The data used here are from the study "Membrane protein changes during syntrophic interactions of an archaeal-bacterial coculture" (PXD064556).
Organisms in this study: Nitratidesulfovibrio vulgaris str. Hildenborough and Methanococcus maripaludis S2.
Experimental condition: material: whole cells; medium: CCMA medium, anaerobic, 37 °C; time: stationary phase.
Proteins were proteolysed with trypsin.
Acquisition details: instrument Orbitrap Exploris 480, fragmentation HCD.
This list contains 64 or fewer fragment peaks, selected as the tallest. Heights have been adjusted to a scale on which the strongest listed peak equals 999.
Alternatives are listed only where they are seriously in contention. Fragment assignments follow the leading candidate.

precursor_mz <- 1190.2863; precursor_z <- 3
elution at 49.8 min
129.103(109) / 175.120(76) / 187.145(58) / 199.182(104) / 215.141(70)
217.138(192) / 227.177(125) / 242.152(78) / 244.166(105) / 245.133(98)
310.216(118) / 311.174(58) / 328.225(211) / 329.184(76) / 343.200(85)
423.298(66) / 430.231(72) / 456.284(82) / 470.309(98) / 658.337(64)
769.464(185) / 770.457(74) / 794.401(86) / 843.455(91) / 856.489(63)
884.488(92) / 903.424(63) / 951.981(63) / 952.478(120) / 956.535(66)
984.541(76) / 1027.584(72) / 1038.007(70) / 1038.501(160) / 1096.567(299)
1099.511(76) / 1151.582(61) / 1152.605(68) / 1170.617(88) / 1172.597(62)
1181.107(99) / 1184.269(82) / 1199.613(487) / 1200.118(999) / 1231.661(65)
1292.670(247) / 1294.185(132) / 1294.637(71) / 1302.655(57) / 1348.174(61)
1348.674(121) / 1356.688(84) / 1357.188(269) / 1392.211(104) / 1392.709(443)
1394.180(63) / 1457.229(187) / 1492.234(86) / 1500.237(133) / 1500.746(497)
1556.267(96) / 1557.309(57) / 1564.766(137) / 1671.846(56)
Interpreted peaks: 175.120 (y1 +R), 470.309 (y4 +PVV), 769.464 (y7 +AVE), 884.488 (y8 +D), 1096.567 (y10 +PD), 794.401 (y14^2), 951.981 (y17^2 +MLA), 1038.007 (y19^2 +GD), 1199.613 (y22^2 +PLL), 1292.670 (y23^2 +W), 1356.688 (y24^2 +Q), 1392.211 (y25^2 +A), 1500.237 (y27^2 +SE), 227.177 (b2 +IL), 328.225 (b3 +T), 856.489 (b8), 984.541 (b9 +Q), 1170.617 (b10 +W), 1348.174 (y24-NH3^2), 310.216 (b3-H2O), 423.298 (b4-H2O), 1152.605 (b10-H2O), 199.182 (a2), 1184.269 (prec-NH3^3), 242.152 (LAG internal), 311.174 (LQS-H2O internal), 329.184 (LQS internal), 343.200 (TLQ internal), 430.231 (TLQS internal), 456.284 (LTLQ internal), 952.478 (y17^2+i), 1038.501 (y19^2+i), 1200.118 (y22^2+i), 1348.674 (y24-NH3^2+i), 1357.188 (y24^2+i), 1392.709 (y25^2+i), 1500.746 (y27^2+i)
Possible sequences:
- ILTLQSEAQWPLLGDMLAGRYDPDDAVEPVVR picked at isotope +1 (prob. 0.35)
- ILTLQSEAQ[Deamidated]WPLLGDMLAGRYDPDDAVEPVVR (prob. 0.10)
- other (prob. 0.55)
Either deamidation, or the instrument picked a heavier isotope.
Observed mass: 3567.837 Da (M+1 peak)